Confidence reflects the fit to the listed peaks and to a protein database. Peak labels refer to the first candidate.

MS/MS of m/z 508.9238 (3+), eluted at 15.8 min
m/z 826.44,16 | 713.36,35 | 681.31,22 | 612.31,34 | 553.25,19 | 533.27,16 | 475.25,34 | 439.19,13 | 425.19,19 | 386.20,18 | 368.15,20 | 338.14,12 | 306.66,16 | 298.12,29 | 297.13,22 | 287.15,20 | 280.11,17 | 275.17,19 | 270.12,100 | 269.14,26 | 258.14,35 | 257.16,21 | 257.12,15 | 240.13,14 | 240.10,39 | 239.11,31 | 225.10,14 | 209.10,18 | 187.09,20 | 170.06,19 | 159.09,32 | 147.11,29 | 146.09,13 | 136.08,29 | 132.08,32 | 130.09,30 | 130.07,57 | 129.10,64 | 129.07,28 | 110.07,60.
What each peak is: 147.11 = y1+ +K, 275.17 = y2+ +Q, 475.25 = y4+ +AE, 612.31 = y5+ +H, 306.66 = y5++, 713.36 = y6+ +T, 826.44 = y7+ +L, 129.10 = y1-H2O+, 130.09 = y1-NH3+, 257.16 = y2-H2O+, 258.14 = y2-NH3+, 386.20 = y3-H2O+, 533.27 = y9-NH3++, 297.13 = b2-H2O+, 298.12 = b2-NH3+, 425.19 = b3-H2O+, 553.25 = b4-H2O+, 681.31 = b5-H2O+, 287.15 = a2+, 209.10 = int(HA), 239.11 = int(TH), 257.12 = int(QQ), 338.14 = int(HAE), 439.19 = int(THAE), 110.07 = imm(H), 159.09 = imm(W)
Candidates, best first:
  QWQQQLTHAEQK	98%
Modifications: none; Mass error: +1.0 ppm; Explained intensity: 61%; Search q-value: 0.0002; Precursor neutral mass: 1523.750 Da; Residues whose order the peaks leave open: Q1-Q5, A9-E10

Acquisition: Cleaved with trypsin. The technique used to fragment the peptides was HCD.